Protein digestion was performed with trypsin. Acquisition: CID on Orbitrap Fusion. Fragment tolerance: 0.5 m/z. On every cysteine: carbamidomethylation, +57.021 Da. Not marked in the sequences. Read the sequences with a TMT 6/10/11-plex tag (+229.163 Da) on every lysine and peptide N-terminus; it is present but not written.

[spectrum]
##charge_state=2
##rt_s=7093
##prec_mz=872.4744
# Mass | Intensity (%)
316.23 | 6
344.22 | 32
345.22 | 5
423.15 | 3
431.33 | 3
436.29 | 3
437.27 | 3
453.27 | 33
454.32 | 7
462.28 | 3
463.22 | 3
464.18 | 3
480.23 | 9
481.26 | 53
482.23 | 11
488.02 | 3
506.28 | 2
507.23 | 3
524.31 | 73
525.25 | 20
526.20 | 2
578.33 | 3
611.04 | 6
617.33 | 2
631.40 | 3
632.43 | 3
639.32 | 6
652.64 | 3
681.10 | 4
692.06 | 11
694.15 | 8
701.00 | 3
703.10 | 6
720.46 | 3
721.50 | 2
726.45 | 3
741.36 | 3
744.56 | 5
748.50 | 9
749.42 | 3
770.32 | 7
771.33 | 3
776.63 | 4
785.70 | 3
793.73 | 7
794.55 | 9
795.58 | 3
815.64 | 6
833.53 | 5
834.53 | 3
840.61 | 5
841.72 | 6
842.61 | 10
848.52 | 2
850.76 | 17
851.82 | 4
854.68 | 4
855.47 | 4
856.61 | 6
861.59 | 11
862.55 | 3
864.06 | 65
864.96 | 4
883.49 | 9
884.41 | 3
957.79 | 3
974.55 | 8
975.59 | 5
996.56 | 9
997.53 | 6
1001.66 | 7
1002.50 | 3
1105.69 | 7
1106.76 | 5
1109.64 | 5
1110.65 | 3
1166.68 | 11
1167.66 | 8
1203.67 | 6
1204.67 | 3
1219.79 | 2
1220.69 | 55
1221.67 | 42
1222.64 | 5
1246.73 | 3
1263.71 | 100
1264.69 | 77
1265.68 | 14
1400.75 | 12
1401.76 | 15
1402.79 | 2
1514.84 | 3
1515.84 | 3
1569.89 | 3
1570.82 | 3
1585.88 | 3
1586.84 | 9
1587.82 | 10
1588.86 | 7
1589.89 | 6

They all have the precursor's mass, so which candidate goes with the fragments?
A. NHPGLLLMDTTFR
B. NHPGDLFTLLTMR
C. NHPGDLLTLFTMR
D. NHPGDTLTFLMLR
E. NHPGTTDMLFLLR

A
b and y ion matches: 25 for A, 11 for B, 11 for C, 12 for D and 12 for E.

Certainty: 99%
Fragment assignments:
mz,ion
316.23,a1
344.22,b1
453.27,a2
464.18,b2-NH3
481.26,b2
482.23,b2 13C
506.28,y4-H2O
524.31,y4
525.25,y4 13C
578.33,b3
617.33,b4-H2O
639.32,y5
692.06,y12-H2O++
720.46,a5
748.50,b5
749.42,b5 13C
770.32,y6
771.33,y6 13C
833.53,a6
861.59,b6
862.55,b6 13C
883.49,y7
884.41,y7 13C
974.55,b7
975.59,b7 13C
996.56,y8
997.53,y8 13C
1105.69,b8
1106.76,b8 13C
1109.64,y9
1110.65,y9 13C
1166.68,y10
1167.66,y10 13C
1203.67,b9-NH3
1204.67,b9-NH3 13C
1220.69,b9
1221.67,b9 13C
1246.73,y11-NH3
1263.71,y11
1264.69,y11 13C
1400.75,y12
1569.89,b12
1570.82,b12 13C